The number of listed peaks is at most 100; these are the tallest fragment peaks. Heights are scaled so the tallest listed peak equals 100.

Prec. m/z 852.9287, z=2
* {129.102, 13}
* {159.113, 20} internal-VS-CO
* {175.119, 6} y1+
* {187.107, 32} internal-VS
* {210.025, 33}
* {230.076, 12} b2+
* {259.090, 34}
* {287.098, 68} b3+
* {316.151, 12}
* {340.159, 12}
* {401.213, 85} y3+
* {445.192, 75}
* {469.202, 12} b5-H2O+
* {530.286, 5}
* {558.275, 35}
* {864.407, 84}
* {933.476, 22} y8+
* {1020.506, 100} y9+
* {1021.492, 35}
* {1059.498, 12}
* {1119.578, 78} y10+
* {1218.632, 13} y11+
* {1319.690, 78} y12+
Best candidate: DNGVTVVSGSQFLPER 99%
Modifications: none
Calculated mass: 1703.8479 Da
Source protein: Transcriptional regulator, GntR family (PP_0486, Q88QK4)

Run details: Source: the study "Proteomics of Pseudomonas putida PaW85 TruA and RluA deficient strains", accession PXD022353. Taxonomy: Pseudomonas putida KT2440. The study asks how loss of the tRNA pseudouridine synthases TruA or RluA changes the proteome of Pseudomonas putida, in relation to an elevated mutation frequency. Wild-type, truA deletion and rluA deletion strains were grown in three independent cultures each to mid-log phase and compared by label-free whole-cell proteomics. Experimental condition: strain: PaW85 (KT2440 isogenic); material: whole cells; genotype: truA deletion; medium: M9 glucose + casamino acids; time: mid-log phase. enzyme=trypsin. Mass spectrometer: LTQ Orbitrap XL.